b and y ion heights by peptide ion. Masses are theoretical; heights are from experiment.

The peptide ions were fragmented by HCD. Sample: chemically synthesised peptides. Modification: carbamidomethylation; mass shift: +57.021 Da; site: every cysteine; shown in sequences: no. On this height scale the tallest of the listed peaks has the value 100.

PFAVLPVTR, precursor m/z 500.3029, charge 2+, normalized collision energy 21
175.12	1	y1
245.13	57	b2
276.17	1	y2
316.17	39	b3
415.23	38	b4
451.78	4	y8 2+
472.29	62	y4
528.32	33	b5
585.37	55	y5
684.44	36	y6
724.44	1	b7
755.48	100	y7
825.49	1	b8
902.55	20	y8

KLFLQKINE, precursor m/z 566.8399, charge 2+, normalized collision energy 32
148.06	16	y1
242.19	40	b2
262.10	68	y2
372.72	1	y6 2+
375.19	7	y3
379.75	1	b6 2+
389.25	16	b3
436.29	8	b7 2+
446.25	2	y7 2+
493.31	20	b8 2+
503.28	58	y4
630.40	92	b5
631.34	34	y5
744.43	60	y6
758.49	30	b6
871.58	35	b7
891.49	100	y7
985.62	4	b8
1004.58	37	y8

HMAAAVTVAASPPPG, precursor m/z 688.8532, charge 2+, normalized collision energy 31
173.09	16	y2
269.11	4	b2
270.14	48	y3
340.14	1	b3
367.20	100	y4
391.20	5	b8 2+
411.18	2	b4
426.72	9	b9 2+
454.23	7	y5
462.24	3	b10 2+
482.22	6	b5
505.76	2	b11 2+
581.29	9	b6
596.30	2	y7
682.33	7	b7
781.40	10	b8
852.44	10	b9
923.48	8	b10
1010.51	16	b11
1107.56	2	b12

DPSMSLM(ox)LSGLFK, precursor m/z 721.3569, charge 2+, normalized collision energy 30
147.11	16	y1
213.09	36	b2
294.18	26	y2
300.12	81	b3
407.27	5	y3
431.16	11	b4
462.76	1	y8 2+
464.29	22	y4
506.28	1	y9 2+
518.19	16	b5
551.32	30	y5
571.80	4	y10 2+
631.28	6	b6
663.84	25	y12 2+
664.40	24	y6
778.31	8	b7
811.44	37	y7
891.40	3	b8
924.52	33	y8
978.43	1	b9
1011.55	100	y9
1035.45	2	b10
1142.59	30	y10
1229.63	29	y11

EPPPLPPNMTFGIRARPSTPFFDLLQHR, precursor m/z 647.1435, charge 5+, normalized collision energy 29
156.59	3	y2 2+
175.12	29	y1
220.62	5	y3 2+
227.10	43	b2
277.16	25	y4 2+
312.18	25	y2
324.16	12	b3
333.71	38	y5 2+
391.22	8	y6 2+
440.24	84	y3
464.75	4	y7 2+
534.29	7	b5
553.32	46	y4
592.32	4	b16 3+
631.34	4	b6
666.40	23	y5
728.40	16	b7
729.38	5	y12 2+
797.42	9	y20 3+
807.43	6	y13 2+
835.44	10	y21 3+
842.44	8	b8
867.79	66	y22 3+
900.14	100	y23 3+
937.83	9	y24 3+
970.18	12	y25 3+

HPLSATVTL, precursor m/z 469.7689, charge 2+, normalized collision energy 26
132.10	55	y1
233.15	100	y2
235.12	15	b2
304.16	2	b6 2+
353.70	4	b7 2+
404.22	22	b8 2+
506.27	6	b5
607.32	40	b6
706.39	86	b7
807.44	31	b8